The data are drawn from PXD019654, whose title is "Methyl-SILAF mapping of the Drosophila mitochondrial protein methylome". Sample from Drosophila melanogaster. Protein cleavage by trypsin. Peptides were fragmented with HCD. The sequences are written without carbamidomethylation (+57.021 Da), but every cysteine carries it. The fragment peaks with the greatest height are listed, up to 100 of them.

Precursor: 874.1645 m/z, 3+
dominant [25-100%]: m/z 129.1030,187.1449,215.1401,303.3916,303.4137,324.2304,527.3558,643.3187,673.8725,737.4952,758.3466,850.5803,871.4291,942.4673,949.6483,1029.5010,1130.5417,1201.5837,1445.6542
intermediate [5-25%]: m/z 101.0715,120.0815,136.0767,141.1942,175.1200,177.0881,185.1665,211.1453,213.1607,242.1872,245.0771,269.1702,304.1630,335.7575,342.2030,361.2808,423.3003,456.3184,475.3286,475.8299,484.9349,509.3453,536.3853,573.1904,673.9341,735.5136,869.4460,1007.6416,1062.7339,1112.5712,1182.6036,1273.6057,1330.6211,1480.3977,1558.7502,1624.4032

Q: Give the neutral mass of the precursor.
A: 2619.472 Da, which is the difference m/z − 1.00728 multiplied by 3.

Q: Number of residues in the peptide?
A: 24 residues.

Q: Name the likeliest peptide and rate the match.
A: TLLKAPIIVLLDEATSALDTHTER (prob. 0.99)

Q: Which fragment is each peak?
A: b2 (215.1401) | y10 (1130.5417) | b8 (850.5803) | y9 (1029.5010) | b9 (949.6483) | b5 (527.3558) | a2 (187.1449) | y7 (871.4291) | y5 (643.3187) | y8 (942.4673) | y11 (1201.5837) | y13 (1445.6542) | y6 (758.3466) | b7 (737.4952) | internal PII (324.2304) | internal IV (213.1607) | y1 (175.1200) | b5-H2O (509.3453) | internal LK (242.1872) | internal LLD (342.2030) | b10 (1062.7339) | internal PIIVL (536.3853) | b4 (456.3184) | y14 (1558.7502) | y2 (304.1630) | internal PIIV (423.3003) | y12 (1330.6211) | internal DE (245.0771) | internal PI (211.1453) | b9++ isotope (475.8299) | internal IV-CO (185.1665) | b9++ (475.3286)